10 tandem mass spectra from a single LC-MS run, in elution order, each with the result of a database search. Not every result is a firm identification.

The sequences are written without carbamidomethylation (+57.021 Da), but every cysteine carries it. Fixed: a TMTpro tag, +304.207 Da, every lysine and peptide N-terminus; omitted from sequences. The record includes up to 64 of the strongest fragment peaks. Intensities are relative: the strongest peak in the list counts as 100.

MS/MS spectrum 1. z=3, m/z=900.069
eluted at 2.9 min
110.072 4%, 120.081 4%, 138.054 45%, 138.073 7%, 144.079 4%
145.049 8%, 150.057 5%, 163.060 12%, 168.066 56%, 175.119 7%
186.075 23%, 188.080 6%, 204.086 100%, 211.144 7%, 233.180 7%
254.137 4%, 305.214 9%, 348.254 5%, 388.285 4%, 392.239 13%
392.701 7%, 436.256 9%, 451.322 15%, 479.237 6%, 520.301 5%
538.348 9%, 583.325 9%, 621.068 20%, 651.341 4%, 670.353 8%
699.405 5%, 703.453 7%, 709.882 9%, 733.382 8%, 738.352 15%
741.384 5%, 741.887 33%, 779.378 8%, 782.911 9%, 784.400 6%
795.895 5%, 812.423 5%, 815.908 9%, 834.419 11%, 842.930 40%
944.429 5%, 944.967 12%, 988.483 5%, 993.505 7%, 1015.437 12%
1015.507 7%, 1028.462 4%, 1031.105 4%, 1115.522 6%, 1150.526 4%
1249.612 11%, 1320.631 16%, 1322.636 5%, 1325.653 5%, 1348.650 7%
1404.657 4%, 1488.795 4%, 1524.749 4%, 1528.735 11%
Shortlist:
1) MFSN[Glycan:HexNAc2Hex5]CSK | fairly high, 90%
Calculated monoisotopic mass: 2697.1892 Da
Source protein: Disintegrin and metalloproteinase domain-containing protein 17 (ADAM17, P78536)
Taxon: Homo sapiens
Peaks accounted for: y1+ = 451.322; y2+ = 538.348; y4+ = 812.423; b1+ = 436.256; b2+ = 583.325; b3+ = 670.353; b4+ = 784.400; b5+ = 944.429; HexNAc fragment oxonium = 138.054; HexNAc-2H2O oxonium = 168.066; HexNAc-H2O oxonium = 186.075; HexNAc oxonium = 204.086; Y0++ = 741.384; Y1++ = 842.930; immonium F = 120.081; intact tag = 305.214

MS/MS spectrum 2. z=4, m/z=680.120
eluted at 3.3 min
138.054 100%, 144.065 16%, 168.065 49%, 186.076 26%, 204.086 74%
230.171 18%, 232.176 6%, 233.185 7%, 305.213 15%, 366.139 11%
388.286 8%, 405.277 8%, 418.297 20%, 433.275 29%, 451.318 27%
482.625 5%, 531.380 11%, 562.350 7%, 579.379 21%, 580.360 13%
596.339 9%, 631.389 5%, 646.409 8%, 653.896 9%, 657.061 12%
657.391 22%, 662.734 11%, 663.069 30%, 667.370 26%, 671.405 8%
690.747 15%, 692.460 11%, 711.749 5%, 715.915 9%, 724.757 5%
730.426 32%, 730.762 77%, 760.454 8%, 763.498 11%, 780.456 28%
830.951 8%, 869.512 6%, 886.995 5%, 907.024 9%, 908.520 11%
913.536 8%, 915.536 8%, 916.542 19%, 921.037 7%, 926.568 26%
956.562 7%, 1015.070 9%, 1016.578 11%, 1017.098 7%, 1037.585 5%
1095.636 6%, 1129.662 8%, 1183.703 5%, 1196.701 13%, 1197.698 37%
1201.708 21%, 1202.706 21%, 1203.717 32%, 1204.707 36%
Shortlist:
1) LIDNN[Glycan:HexNAc2Hex2]KTEK | fairly high, 90%
Calculated monoisotopic mass: 2716.4575 Da
Source protein: Prosaposin (PSAP, P07602)
Taxon: Homo sapiens
Peaks accounted for: y1+ = 451.318; y2+ = 580.360; y6++ = 671.405; b1+ = 418.297; b2+ = 531.380; b3+ = 646.409; b4+ = 760.454; b6++ = 653.896; y2-H2O+ = 562.350; HexNAc fragment oxonium = 138.054; HexNAc fragment oxonium = 144.065; HexNAc-2H2O oxonium = 168.065; HexNAc-H2O oxonium = 186.076; HexNAc oxonium = 204.086; HexHexNAc oxonium = 366.139; Y0+++ = 663.069; Y1+++ = 730.762; Y1++ = 1095.636; intact tag = 305.213

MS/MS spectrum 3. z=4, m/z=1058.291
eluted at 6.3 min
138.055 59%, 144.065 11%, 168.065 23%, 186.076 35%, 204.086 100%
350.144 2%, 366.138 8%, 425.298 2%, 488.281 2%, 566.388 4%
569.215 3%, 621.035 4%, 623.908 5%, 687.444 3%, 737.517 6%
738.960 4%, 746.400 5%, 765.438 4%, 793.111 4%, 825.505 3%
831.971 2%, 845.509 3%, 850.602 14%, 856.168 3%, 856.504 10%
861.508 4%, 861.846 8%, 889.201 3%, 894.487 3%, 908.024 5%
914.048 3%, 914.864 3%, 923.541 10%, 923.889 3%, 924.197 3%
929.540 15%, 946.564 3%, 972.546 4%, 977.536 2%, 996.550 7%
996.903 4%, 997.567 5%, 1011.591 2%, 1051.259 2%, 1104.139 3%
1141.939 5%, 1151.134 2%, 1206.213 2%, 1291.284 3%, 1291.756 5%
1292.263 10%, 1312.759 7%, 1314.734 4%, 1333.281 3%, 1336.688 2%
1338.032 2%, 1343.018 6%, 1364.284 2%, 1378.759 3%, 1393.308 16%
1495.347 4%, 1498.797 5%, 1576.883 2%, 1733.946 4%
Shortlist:
1) KIPAIN[Glycan:HexNAc5Hex3Fuc1]QTITEANEK | fairly high, 90%
Calculated monoisotopic mass: 4229.1393 Da
Source protein: Laminin subunit gamma-1 (LAMC1, P11047)
Taxon: Homo sapiens
Peaks accounted for: y4+ = 765.438; y5+ = 894.487; b1+ = 737.517; b2+ = 850.602; b5++ = 566.388; b7++ = 687.444; y6-H2O+ = 977.536; HexNAc fragment oxonium = 138.055; HexNAc fragment oxonium = 144.065; HexNAc-2H2O oxonium = 168.065; HexNAc-H2O oxonium = 186.076; HexNAc oxonium = 204.086; HexHexNAc oxonium = 366.138; Y0+++ = 861.508; Y2+++ = 996.903; Y0++ = 1291.756; Y1++ = 1393.308; Y0+++ isotope = 861.846; Y0++ isotope = 1292.263

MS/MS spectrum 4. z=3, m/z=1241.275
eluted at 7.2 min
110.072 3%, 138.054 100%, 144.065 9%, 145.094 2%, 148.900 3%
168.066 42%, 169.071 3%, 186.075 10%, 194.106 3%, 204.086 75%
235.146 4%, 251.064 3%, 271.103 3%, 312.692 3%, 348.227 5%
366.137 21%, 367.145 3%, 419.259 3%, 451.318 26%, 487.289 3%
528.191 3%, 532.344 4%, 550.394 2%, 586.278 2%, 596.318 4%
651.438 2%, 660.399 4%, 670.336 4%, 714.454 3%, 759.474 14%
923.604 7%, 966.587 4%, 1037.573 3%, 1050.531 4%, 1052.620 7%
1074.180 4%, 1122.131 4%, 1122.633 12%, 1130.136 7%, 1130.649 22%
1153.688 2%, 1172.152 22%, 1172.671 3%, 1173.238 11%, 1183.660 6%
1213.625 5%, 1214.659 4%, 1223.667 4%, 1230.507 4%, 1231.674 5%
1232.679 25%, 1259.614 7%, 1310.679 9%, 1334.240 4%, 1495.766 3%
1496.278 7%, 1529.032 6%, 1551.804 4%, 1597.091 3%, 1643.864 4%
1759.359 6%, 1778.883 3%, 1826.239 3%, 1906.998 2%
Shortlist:
1) NLQVYN[Glycan:HexNAc4Hex4]ATSNSLTVK at M+1 | fairly high, 90%
Calculated monoisotopic mass: 3719.8008 Da
Source protein: Collagen alpha-1(XII) chain (COL12A1, Q99715)
Taxon: Homo sapiens
Peaks accounted for: y1+ = 451.318; y2+ = 550.394; y3+ = 651.438; y7+ = 1052.620; y8+ = 1153.688; b1+ = 419.259; b2+ = 532.344; b3+ = 660.399; b4+ = 759.474; HexNAc fragment oxonium = 138.054; HexNAc fragment oxonium = 144.065; HexNAc-2H2O oxonium = 168.066; HexNAc-H2O oxonium = 186.075; HexNAc oxonium = 204.086; HexHexNAc oxonium = 366.137; Hex2HexNAc oxonium = 528.191; Y0++ = 1130.649; Y4++ = 1495.766; Y4++ isotope = 1496.278

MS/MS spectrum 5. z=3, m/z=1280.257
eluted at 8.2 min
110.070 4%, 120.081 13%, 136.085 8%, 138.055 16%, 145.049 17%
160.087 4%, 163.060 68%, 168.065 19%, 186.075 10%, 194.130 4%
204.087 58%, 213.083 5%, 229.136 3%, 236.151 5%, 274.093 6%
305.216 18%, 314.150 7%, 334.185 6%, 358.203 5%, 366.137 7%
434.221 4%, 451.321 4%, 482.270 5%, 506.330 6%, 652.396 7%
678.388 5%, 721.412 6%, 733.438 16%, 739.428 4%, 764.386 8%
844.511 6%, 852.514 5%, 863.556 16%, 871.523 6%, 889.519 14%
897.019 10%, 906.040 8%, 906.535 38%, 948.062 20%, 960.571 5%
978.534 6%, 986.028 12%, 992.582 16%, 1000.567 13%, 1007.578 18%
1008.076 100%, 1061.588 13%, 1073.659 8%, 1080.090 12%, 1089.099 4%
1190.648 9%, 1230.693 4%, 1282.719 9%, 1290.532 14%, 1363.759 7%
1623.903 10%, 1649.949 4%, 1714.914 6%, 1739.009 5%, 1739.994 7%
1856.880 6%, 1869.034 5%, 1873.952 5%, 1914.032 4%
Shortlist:
1) SLEVLN[Glycan:HexNAc2Hex10]LSSNK | fairly high, 90%
Calculated monoisotopic mass: 3837.7519 Da
Source protein: Oligodendrocyte-myelin glycoprotein (OMG, P23515)
Taxon: Homo sapiens
Peaks accounted for: y1+ = 451.321; y3+ = 652.396; y4+ = 739.428; y5+ = 852.514; b4+ = 733.438; b6+ = 960.571; b7+ = 1073.659; y4-H2O+ = 721.412; b9-NH3+ = 1230.693; HexNAc fragment oxonium = 138.055; HexNAc-2H2O oxonium = 168.065; HexNAc-H2O oxonium = 186.075; HexNAc oxonium = 204.087; HexHexNAc oxonium = 366.137; Y0++ = 906.535; Y1++ = 1008.076; Y3++ = 1190.648; intact tag = 305.216

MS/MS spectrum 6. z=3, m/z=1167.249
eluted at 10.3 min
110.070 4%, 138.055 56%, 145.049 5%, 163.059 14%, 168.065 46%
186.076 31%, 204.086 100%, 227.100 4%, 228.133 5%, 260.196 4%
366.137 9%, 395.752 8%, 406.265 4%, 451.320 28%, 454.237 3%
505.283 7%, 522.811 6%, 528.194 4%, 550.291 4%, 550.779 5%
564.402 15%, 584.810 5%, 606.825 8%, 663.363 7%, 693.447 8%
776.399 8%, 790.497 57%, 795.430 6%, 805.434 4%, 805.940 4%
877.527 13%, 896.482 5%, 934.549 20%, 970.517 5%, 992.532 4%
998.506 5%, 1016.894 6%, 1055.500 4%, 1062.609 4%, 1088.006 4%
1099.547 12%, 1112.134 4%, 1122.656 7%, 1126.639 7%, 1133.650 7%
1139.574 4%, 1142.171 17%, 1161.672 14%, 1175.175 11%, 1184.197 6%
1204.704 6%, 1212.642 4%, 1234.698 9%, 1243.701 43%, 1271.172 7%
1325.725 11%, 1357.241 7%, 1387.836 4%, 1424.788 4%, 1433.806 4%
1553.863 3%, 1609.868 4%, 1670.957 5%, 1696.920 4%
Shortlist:
1) TQN[Glycan:HexNAc2Hex5]FTLLVQGSPELK | fairly high, 90%
Calculated monoisotopic mass: 3498.7360 Da
Source protein: Basal cell adhesion molecule (BCAM, P50895)
Taxon: Homo sapiens
Peaks accounted for: y1+ = 451.320; y2+ = 564.402; y3+ = 693.447; y4+ = 790.497; y4++ = 395.752; y5+ = 877.527; y6+ = 934.549; y7+ = 1062.609; y8+ = 1161.672; y10+ = 1387.836; b1+ = 406.265; b4+ = 795.430; b5+ = 896.482; b7+ = 1122.656; y7-H2O++ = 522.811; b6-NH3+ = 992.532; b8-NH3+ = 1204.704; HexNAc fragment oxonium = 138.055; HexNAc-2H2O oxonium = 168.065; HexNAc-H2O oxonium = 186.076; HexNAc oxonium = 204.086; HexHexNAc oxonium = 366.137; Hex2HexNAc oxonium = 528.194; Y0++ = 1142.171; Y1++ = 1243.701; int PE = 227.100; int VQ = 228.133

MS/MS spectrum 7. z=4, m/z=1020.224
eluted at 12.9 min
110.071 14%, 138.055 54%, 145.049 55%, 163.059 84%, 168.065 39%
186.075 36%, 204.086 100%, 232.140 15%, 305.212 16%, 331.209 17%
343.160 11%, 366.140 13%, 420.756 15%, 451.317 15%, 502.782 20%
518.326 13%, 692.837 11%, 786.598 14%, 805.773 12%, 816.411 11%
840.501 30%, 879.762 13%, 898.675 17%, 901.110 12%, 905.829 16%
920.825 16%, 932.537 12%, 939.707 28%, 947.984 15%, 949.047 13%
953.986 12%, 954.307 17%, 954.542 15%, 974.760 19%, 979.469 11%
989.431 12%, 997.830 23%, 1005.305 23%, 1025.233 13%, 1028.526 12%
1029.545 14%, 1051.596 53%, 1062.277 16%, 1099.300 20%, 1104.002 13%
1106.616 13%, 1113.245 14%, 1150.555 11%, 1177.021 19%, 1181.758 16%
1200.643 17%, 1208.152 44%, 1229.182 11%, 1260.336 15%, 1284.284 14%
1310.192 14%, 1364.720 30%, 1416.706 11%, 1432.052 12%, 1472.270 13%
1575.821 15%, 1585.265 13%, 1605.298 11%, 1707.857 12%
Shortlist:
1) N[Glycan:HexNAc2Hex9]VTTVLNDPNPIWLVGR at M+1 | fairly high, 90%
Calculated monoisotopic mass: 4075.8678 Da
Source protein: Transmembrane protein 231 (TMEM231, Q9H6L2)
Taxon: Homo sapiens
Peaks accounted for: y2+ = 232.140; y3+ = 331.209; y7+ = 840.501; y7++ = 420.756; y8+ = 954.542; y9+ = 1051.596; b2+ = 518.326; HexNAc fragment oxonium = 138.055; HexNAc-2H2O oxonium = 168.065; HexNAc-H2O oxonium = 186.075; HexNAc oxonium = 204.086; HexHexNAc oxonium = 366.140; Y1+++ = 805.773; Y0++ = 1106.616; Y1++ = 1208.152; int LND = 343.160; intact tag = 305.212

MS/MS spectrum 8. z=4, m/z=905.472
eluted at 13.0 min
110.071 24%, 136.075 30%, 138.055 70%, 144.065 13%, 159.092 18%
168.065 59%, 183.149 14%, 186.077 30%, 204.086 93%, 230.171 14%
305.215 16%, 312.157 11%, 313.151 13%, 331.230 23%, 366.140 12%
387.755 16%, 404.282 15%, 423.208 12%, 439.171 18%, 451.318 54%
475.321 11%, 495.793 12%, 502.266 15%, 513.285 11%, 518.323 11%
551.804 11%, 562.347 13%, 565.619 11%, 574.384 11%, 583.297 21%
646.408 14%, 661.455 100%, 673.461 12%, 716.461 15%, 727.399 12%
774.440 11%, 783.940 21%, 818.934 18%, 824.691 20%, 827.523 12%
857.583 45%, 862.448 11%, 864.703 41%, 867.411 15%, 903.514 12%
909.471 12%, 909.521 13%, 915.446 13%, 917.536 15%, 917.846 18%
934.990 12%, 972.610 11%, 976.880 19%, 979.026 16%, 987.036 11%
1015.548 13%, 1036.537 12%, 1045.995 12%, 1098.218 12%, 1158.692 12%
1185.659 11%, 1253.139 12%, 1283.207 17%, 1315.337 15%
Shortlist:
1) VNVVN[Glycan:HexNAc2Hex3]STLAEVHWDPVPLK at M+1 | fairly high, 90%
Calculated monoisotopic mass: 3616.8632 Da
Source protein: Neuronal cell adhesion molecule (NRCAM, Q92823)
Taxon: Homo sapiens
Peaks accounted for: y1+ = 451.318; y3+ = 661.455; y3++ = 331.230; y5+ = 857.583; y6+ = 972.610; y7+ = 1158.692; b1+ = 404.282; b2+ = 518.323; b4+ = 716.461; b6+ = 917.536; b14++ = 934.990; HexNAc fragment oxonium = 138.055; HexNAc fragment oxonium = 144.065; HexNAc-2H2O oxonium = 168.065; HexNAc-H2O oxonium = 186.077; HexNAc oxonium = 204.086; HexHexNAc oxonium = 366.140; Y4++++ = 864.703; Y1+++ = 976.880; int DPV = 312.157; int HWD = 439.171; immonium H = 110.071; immonium W = 159.092; intact tag = 305.215

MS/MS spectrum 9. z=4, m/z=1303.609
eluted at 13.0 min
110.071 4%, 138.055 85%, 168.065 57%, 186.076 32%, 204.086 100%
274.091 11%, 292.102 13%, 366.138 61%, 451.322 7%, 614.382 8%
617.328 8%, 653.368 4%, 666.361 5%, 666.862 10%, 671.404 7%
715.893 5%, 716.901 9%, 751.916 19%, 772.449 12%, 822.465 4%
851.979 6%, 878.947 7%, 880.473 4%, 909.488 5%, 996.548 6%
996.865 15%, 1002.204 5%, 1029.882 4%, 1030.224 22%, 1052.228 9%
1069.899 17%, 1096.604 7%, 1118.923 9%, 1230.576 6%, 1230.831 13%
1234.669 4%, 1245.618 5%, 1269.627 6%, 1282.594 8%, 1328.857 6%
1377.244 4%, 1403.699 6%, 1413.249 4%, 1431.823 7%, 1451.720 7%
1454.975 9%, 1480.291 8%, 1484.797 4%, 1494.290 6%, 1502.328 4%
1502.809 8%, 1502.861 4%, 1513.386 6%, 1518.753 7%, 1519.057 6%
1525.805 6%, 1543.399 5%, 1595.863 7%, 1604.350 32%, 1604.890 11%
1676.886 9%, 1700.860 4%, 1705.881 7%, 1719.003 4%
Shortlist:
1) YIITWDHVVALSN[Glycan:HexNAc4Hex5NeuAc2]ESTVTGYK at M+2 | fairly high, 90%
Calculated monoisotopic mass: 5208.3927 Da
Source protein: Contactin-1 (CNTN1, Q12860)
Taxon: Homo sapiens
Peaks accounted for: y1+ = 451.322; y2+ = 614.382; y3+ = 671.404; y4+ = 772.449; b6+ = 1096.604; b7++ = 617.328; b8++ = 666.862; b9+ = 1431.823; b10+ = 1502.809; b10++ = 751.916; b12++ = 851.979; b10-H2O+ = 1484.797; HexNAc fragment oxonium = 138.055; HexNAc-2H2O oxonium = 168.065; HexNAc-H2O oxonium = 186.076; HexNAc oxonium = 204.086; NeuAc-H2O oxonium = 274.091; NeuAc oxonium = 292.102; HexHexNAc oxonium = 366.138; Y0+++ = 1002.204; Y1+++ = 1069.899; Y4+++ = 1245.618; Y1++ = 1604.350; Y2++ = 1705.881; immonium H = 110.071

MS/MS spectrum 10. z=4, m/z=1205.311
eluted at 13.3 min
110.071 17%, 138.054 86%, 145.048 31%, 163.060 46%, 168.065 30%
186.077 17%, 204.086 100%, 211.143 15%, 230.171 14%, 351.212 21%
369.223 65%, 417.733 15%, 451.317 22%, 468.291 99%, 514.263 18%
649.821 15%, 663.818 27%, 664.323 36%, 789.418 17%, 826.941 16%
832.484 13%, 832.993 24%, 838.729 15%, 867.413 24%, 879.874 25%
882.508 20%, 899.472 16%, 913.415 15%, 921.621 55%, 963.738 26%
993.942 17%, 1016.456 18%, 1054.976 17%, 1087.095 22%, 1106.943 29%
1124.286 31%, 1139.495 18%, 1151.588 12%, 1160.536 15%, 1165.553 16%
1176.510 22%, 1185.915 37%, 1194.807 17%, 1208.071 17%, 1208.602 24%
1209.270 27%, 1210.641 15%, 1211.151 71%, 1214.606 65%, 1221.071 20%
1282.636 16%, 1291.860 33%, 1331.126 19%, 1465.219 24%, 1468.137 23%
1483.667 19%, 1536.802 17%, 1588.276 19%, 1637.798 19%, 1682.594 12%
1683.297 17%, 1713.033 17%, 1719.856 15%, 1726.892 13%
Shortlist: unknown

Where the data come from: organism=Homo sapiens. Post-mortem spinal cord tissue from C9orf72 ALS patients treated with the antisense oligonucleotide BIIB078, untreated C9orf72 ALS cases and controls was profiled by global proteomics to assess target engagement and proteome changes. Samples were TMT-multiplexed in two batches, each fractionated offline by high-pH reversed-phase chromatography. Recorded for this sample: run type: fraction series; material: spinal cord tissue; extract: high-pH reversed-phase peptide fraction; fraction: 05. Digested with trypsin. Mass spectrometer: Orbitrap Astral. Fragmentation method: HCD.